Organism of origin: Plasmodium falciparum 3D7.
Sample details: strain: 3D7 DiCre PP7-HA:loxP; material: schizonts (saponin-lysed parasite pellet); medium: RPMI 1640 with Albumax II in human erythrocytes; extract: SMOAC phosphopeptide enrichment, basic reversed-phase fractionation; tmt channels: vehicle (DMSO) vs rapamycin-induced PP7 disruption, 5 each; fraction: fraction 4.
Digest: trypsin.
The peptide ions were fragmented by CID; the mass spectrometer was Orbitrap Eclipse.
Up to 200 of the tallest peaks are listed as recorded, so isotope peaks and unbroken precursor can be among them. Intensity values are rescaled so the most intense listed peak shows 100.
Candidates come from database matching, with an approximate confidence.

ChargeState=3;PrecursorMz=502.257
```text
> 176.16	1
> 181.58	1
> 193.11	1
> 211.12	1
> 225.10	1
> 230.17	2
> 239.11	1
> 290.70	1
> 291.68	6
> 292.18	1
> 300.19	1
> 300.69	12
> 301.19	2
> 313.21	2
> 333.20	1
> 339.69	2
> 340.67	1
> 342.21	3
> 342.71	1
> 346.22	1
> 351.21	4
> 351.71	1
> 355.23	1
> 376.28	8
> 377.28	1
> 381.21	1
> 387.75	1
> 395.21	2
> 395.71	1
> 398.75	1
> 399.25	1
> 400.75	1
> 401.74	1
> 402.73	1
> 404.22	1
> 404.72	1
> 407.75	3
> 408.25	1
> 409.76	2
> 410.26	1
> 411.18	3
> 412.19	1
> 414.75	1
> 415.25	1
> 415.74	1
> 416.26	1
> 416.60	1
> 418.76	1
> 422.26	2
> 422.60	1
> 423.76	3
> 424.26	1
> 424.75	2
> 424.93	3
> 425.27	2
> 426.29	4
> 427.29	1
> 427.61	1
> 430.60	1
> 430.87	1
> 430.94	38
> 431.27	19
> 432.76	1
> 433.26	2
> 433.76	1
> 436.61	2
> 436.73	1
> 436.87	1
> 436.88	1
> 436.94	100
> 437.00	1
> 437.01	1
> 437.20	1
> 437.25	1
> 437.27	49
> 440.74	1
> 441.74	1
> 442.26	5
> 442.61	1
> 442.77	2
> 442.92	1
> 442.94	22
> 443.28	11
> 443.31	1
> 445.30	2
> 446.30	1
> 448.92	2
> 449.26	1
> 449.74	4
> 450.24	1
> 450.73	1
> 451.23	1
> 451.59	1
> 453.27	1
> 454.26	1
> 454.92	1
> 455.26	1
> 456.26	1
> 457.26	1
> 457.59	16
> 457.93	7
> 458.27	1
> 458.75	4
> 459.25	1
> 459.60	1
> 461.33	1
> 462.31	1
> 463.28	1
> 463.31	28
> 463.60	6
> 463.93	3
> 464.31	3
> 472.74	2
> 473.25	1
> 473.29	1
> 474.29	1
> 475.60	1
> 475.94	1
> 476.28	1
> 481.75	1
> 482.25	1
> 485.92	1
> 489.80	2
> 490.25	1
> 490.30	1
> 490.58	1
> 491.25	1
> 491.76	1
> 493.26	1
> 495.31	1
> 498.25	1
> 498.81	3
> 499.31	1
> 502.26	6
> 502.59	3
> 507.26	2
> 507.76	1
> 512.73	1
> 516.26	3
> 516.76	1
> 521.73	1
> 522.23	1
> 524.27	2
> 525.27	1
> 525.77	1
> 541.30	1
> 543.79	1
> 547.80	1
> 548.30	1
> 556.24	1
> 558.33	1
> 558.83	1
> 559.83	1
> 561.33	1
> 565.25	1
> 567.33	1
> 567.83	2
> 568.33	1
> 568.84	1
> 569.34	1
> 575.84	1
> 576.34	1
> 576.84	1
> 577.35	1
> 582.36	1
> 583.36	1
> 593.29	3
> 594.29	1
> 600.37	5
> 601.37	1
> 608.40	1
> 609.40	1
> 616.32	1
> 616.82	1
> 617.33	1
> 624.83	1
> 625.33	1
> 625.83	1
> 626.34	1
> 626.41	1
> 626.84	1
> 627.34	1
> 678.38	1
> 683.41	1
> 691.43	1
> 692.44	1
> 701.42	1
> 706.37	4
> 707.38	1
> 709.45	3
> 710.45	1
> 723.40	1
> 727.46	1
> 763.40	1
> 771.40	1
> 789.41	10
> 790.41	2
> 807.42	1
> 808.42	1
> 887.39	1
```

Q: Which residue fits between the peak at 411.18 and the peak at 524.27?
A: The step is 113.09; leucine or isoleucine (L/I) has residue mass 113.08 and matches it.

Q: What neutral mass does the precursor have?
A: 1503.749 Da, the result of (m/z minus 1.00728) times 3.

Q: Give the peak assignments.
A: y1 +K[+229.1629] (376.28), y2 +S (463.31), y3 +H (600.37), y3²⁺ (300.69), y4 +T (701.42), y4²⁺ (351.21), y5²⁺ +L (407.75), y6²⁺ +S[+79.9663] (491.25), y7²⁺ +L (547.80), b1 +[+229.1629]-T[+79.9663] (411.18), b2 +L (524.27), b6²⁺ (521.73), b7²⁺ +S (565.25), y2-H2O (445.30), y3-H2O (582.36), y3-H2O²⁺ (291.68), y4-H2O (683.41), y4-H2O²⁺ (342.21), y5-H2O²⁺ (398.75), y6-H3PO4²⁺ (442.26), y7-H3PO4²⁺ (498.81), b2-H3PO4 (426.29), b3-H3PO4 (593.29), b4-H3PO4 (706.37), b5-H3PO4 (807.42), b5-H2O (887.39), b6-H3PO4²⁺ (472.74), b6-H2O²⁺ (512.73), b7-H3PO4²⁺ (516.26), b7-H2O²⁺ (556.24), p³⁺ (502.26), whole tag (230.17), y3-H2O²⁺ iso1 (292.18), y3²⁺ iso1 (301.19), y4-H2O²⁺ iso1 (342.71), y4²⁺ iso1 (351.71), y1 iso1 (377.28), y5-H2O²⁺ iso1 (399.25), y5²⁺ iso1 (408.25), b1 iso1 (412.19), b2-H3PO4 iso1 (427.29), y6-H3PO4²⁺ iso1 (442.77), y2-H2O iso1 (446.30), y2 iso1 (464.31), b6-H3PO4²⁺ iso1 (473.25), y6²⁺ iso1 (491.76), y7-H3PO4²⁺ iso1 (499.31), p³⁺ iso1 (502.59), b7-H3PO4²⁺ iso1 (516.76), b6²⁺ iso1 (522.23), y7²⁺ iso1 (548.30), y3-H2O iso1 (583.36), b3-H3PO4 iso1 (594.29), y3 iso1 (601.37), b4-H3PO4 iso1 (707.38), b5-H3PO4 iso1 (808.42)

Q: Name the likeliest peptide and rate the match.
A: [+229.1629]-T[+79.9663]LS[+79.9663]LTHSK[+229.1629] [0.99]

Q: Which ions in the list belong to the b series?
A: b1, b2, b6 and b7.